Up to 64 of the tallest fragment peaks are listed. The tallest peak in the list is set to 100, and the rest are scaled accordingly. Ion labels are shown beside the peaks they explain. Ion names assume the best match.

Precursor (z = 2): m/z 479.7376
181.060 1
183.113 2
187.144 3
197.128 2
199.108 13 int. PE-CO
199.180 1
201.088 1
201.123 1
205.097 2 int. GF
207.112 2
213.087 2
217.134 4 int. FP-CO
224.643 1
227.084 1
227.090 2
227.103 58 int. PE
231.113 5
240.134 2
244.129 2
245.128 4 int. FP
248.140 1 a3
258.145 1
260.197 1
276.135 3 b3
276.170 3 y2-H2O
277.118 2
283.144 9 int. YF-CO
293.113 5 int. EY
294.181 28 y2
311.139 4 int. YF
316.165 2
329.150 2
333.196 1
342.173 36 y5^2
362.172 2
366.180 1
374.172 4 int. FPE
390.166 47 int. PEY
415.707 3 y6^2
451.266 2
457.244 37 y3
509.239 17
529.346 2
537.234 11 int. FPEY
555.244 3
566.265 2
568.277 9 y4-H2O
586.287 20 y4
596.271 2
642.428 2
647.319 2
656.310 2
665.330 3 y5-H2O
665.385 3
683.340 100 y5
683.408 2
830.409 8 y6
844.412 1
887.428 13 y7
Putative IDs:
1) AGFPEYFK (prob. 0.99)
Molecular formula: C48H63N9O12
Calculated mass: 957.4596 Da
Intensity explained: 84%
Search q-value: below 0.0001
Source protein: Methylthioribose-1-phosphate isomerase (mtnA, Q8KBH1)
Residues: 70-77
Precursor neutral mass: 957.461 Da
Order not shown by the fragments: F7-K8

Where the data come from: Sample source (organism): Chlorobaculum tepidum TLS. Sample conditions: material: whole cell lysate; time: 40 hours post incubation. Cleavage enzyme: trypsin. Fragmentation mode: HCD.